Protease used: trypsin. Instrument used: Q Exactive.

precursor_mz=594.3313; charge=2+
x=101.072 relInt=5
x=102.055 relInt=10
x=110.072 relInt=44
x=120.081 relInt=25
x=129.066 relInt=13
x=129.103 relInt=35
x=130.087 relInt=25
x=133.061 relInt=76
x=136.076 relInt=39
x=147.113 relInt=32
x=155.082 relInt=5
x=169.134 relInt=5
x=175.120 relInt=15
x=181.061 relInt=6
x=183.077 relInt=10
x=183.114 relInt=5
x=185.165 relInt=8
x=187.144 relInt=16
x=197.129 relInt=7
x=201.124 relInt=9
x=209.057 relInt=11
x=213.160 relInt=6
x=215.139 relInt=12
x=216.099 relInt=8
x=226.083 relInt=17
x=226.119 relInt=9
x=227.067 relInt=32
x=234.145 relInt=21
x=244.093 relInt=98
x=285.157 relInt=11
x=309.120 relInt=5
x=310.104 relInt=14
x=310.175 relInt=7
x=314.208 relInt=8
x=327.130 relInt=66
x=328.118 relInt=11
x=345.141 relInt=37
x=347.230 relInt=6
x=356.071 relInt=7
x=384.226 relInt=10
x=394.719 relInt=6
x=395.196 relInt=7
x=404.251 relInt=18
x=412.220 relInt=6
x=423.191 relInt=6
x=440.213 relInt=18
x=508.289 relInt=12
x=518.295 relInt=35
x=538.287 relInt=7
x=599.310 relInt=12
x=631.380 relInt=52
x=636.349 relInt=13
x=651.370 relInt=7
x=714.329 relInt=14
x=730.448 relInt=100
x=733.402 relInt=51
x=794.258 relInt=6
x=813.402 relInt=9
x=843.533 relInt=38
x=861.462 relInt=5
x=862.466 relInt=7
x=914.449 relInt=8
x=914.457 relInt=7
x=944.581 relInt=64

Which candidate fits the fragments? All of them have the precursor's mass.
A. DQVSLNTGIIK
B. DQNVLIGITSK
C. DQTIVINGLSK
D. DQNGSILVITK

C, i.e. DQTIVINGLSK.

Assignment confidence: strong, 90%
Labelled peaks: 147.113 = y1, 234.145 = y2, 347.230 = y3, 404.251 = y4, 518.295 = y5, 631.380 = y6, 730.448 = y7, 843.533 = y8, 944.581 = y9, 244.093 = b2, 345.141 = b3, 129.103 = y1-H2O, 130.087 = y1-NH3, 226.083 = b2-H2O, 227.067 = b2-NH3, 327.130 = b3-H2O, 328.118 = b3-NH3, 440.213 = b4-H2O, 216.099 = a2, 183.114 = int. LS-H2O, 185.165 = int. IV-CO, 187.144 = int. TI-CO, 197.129 = int. TI-H2O, 201.124 = int. LS, 213.160 = int. IV, 215.139 = int. TI, 285.157 = int. ING, 314.208 = int. TIV, 384.226 = int. VING, 101.072 = Q immonium